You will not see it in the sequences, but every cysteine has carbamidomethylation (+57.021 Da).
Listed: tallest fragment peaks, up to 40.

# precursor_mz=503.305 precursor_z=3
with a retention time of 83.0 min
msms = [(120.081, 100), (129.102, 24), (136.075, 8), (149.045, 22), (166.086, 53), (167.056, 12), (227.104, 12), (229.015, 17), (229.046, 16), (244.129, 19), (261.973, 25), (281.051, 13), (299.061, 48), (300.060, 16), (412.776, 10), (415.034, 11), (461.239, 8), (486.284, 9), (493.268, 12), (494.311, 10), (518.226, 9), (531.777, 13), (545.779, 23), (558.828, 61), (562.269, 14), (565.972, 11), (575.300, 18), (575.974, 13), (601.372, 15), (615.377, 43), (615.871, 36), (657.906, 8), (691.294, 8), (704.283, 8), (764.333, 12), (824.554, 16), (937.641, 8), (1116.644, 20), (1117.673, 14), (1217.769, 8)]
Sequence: KKNRIAIYELLF, very strong
Modifications: none | Intensity explained: 43% | Bonds covered: 6 of 11 | From protein: Small ribosomal subunit protein eS10 (RPS10, P46783) | Position in protein: 5-16 | Organism: Homo sapiens
Assigned peaks: immonium F = 120.081 | b2++ = 129.102 | immonium Y = 136.075 | y1 = 166.086 | b7++ = 412.776 | b8++ = 494.311 | b9++ = 558.828 | b10++ = 615.377 | b7 = 824.554 | b9 = 1116.644

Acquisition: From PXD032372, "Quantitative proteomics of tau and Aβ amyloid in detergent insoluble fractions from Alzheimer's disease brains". The origin of the sample is Homo sapiens. Sarkosyl-insoluble pellets from frontal cortex of Alzheimer's disease brains were analysed by quantitative proteomics to measure amyloid-beta and tau peptides and their modifications. All runs are from AD brains; there is no control group. Sample conditions: material: frontal cortex; clinical group: Alzheimer's disease. For digestion, Lys-N was used. Precursors were fragmented using HCD; instrument: Orbitrap Eclipse.